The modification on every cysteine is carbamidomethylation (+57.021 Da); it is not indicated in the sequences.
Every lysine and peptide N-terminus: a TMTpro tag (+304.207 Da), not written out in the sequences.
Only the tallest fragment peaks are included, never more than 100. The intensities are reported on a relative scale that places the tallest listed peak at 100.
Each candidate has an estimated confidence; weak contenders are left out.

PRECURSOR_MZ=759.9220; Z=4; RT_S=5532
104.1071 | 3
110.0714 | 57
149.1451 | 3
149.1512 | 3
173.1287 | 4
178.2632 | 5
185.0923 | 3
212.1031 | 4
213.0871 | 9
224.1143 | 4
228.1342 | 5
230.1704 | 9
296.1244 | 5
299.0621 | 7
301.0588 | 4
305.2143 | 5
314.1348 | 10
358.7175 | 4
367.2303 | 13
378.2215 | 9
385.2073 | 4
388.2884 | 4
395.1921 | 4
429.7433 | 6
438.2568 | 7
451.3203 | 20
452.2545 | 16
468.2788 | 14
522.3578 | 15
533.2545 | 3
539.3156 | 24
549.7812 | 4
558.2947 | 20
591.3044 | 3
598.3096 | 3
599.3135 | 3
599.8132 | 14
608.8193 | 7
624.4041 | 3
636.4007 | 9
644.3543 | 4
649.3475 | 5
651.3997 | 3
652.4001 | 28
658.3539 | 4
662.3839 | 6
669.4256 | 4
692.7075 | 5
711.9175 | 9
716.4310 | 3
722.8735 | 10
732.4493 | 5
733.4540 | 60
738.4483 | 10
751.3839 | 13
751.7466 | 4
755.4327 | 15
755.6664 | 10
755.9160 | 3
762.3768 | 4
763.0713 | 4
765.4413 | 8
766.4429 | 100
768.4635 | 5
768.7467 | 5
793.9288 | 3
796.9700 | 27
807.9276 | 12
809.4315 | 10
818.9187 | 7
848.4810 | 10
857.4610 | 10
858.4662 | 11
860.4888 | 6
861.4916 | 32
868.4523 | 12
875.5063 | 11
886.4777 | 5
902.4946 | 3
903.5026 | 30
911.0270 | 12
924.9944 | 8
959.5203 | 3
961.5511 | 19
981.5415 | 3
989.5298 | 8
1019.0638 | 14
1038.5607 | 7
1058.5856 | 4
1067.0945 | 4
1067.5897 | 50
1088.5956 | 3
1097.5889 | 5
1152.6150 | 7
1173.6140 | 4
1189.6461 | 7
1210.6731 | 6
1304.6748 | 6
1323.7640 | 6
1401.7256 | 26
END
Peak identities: no assignments
First choice: unknown

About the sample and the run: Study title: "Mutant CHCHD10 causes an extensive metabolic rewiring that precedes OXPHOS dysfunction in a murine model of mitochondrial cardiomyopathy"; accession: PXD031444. Derived from Mus musculus. Conditions of this sample: material: heart. The digest was prepared with trypsin. Instrument and fragmentation method: Orbitrap Fusion Lumos, HCD.